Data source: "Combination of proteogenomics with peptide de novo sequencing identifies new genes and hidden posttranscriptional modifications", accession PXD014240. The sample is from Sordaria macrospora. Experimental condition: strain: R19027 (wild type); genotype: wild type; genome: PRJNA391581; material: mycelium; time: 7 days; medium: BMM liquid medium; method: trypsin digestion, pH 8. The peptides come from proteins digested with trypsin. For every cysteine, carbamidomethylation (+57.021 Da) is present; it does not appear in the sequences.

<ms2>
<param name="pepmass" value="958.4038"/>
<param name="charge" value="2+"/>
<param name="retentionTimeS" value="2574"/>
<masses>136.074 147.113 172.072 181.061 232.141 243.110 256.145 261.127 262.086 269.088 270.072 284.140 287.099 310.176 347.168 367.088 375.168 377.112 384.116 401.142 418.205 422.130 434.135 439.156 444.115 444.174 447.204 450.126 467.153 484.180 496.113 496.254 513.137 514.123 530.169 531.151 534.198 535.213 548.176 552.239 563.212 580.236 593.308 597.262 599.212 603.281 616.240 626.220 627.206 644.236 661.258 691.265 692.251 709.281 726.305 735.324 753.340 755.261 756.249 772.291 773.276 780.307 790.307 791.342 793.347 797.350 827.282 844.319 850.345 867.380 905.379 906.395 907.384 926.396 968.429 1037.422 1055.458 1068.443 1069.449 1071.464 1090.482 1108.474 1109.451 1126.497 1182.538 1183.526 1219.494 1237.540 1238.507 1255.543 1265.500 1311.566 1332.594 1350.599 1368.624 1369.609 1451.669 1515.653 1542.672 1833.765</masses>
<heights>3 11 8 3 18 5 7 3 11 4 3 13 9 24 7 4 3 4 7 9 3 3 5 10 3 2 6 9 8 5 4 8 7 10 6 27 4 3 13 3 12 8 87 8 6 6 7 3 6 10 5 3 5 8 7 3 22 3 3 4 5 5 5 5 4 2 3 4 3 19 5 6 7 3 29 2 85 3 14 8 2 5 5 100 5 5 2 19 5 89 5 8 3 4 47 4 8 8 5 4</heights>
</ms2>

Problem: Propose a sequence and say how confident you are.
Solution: NGDNM(+15.99)LEASTNCPWYK - very high, 99%

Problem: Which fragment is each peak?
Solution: [(136.074, "imm Y"), (147.113, "y_1"), (172.072, "b_2"), (256.145, "int. PW-CO"), (261.127, "int. M(+15.99)L"), (262.086, "int. NM(+15.99)"), (269.088, "b_3-H2O"), (270.072, "b_3-NH3"), (284.140, "int. PW"), (287.099, "b_3"), (310.176, "y_2"), (375.168, "int. NM(+15.99)L"), (377.112, "int. DNM(+15.99)"), (384.116, "b_4-NH3"), (401.142, "b_4"), (434.135, "int. GDNM(+15.99)"), (447.204, "int. PWY"), (484.180, "b_5-CH4SO"), (496.254, "y_3"), (530.169, "b_5-H2O"), (531.151, "b_5-NH3"), (548.176, "b_5"), (593.308, "y_4"), (597.262, "b_6-CH4SO"), (644.236, "b_6-NH3"), (661.258, "b_6"), (726.305, "b_7-CH4SO"), (753.340, "y_5"), (772.291, "b_7-H2O"), (773.276, "b_7-NH3"), (790.307, "b_7"), (844.319, "b_8-NH3"), (867.380, "y_6"), (926.396, "prec-CH4SO++"), (968.429, "y_7"), (1055.458, "y_8"), (1126.497, "y_9"), (1237.540, "y_10-H2O"), (1238.507, "y_10-NH3"), (1255.543, "y_10"), (1368.624, "y_11"), (1451.669, "y_12-CH4SO"), (1515.653, "y_12")]

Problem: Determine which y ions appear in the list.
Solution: y1, y2, y3, y4, y5, y6, y7, y8, y9, y10, y11 and y12.

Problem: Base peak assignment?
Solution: m/z 1126.497 represents y_9, namely the last 9 residues (ASTNCPWYK), charge 1+.